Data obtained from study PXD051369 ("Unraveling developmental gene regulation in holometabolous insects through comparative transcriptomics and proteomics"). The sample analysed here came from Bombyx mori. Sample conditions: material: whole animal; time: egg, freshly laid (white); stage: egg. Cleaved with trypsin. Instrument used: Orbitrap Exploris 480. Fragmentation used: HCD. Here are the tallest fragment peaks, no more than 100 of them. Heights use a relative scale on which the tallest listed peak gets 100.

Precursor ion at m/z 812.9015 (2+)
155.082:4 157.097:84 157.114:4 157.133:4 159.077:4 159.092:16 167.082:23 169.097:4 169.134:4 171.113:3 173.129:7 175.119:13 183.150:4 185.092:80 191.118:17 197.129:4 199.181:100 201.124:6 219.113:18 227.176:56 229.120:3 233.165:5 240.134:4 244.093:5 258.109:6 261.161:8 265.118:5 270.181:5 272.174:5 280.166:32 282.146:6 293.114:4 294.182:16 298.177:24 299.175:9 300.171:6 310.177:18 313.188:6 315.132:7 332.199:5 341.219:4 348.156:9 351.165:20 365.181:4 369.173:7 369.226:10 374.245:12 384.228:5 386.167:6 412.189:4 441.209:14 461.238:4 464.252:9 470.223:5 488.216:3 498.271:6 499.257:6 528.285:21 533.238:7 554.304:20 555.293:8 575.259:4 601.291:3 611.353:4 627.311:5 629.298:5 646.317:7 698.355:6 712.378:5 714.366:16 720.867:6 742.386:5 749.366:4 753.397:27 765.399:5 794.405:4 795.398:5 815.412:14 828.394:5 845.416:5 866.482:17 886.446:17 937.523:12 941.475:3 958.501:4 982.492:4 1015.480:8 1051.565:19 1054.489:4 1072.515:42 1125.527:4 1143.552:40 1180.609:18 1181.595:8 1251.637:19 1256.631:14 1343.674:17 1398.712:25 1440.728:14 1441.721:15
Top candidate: [Delta:H(2)C(2)]-SAPSLAGEATWSFFK - 0.80 / something else - 0.20
Precursor neutral mass: 1623.788 Da
Peak identities: 157.10 a2, 159.09 imm. W, 167.08 b2-H2O, 185.09 b2, 258.11 internal AGE, 280.17 internal PSL-H2O, 282.15 b3, 294.18 y2, 298.18 internal PSL, 351.17 b4-H2O, 369.17 b4, 464.25 b5-H2O, 488.22 internal EATW, 528.29 y4, 714.37 y5, 720.87 y13^2, 815.41 y6, 886.45 y7, 1015.48 y8, 1054.49 y9-H2O, 1072.52 y9, 1125.53 y10-H2O, 1143.55 y10, 1256.63 y11, 1343.67 y12, 1440.73 y13, 1441.72 y13 13C